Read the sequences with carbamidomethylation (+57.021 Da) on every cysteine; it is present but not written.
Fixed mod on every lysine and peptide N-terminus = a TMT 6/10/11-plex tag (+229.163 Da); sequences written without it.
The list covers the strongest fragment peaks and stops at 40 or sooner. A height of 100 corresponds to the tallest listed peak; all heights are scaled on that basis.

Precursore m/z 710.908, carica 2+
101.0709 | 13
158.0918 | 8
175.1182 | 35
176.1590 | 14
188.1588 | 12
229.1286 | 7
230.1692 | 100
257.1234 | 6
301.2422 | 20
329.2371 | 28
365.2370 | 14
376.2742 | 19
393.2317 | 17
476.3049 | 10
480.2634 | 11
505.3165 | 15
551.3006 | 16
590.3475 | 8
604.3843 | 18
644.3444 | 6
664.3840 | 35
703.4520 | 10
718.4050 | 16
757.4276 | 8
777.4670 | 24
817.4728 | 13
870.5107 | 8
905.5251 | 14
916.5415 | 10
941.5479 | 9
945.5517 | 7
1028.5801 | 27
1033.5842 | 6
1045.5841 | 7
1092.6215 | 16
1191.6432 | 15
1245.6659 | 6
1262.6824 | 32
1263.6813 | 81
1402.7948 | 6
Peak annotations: cleaved tag = 230.1692, b4 = 664.3840, y1 = 175.1182, y10 = 1028.5801, b5 = 777.4670, b1 = 393.2317, b3 = 551.3006, b6 = 905.5251, a1 = 365.2370, immonium Q = 101.0709, b2 = 480.2634, y9 = 941.5479, y8 = 870.5107, y1-NH3 = 158.0918, y7 = 757.4276, y2-NH3 = 229.1286, b7 = 1033.5842, y6 = 644.3444
Putative IDs:
- YSALLQQAAAR (confidence 0.99)
Calculated mass: 1419.8037 Da
Bond coverage: 8 of 10
From protein: Spectrin beta chain (NEMVEDRAFT_v1g165235, A7S1C0)
Protein positions: 804-814
Species: Nematostella vectensis
Precursor neutral mass: 1419.801 Da
Stretches of unproven order: none

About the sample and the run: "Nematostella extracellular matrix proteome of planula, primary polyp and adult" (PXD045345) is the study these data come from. organism=Nematostella vectensis. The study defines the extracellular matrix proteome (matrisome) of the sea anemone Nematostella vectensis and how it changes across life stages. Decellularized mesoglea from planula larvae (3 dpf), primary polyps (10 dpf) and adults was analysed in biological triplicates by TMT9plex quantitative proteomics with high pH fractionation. Protease for the digest: trypsin. Instrument: Q Exactive.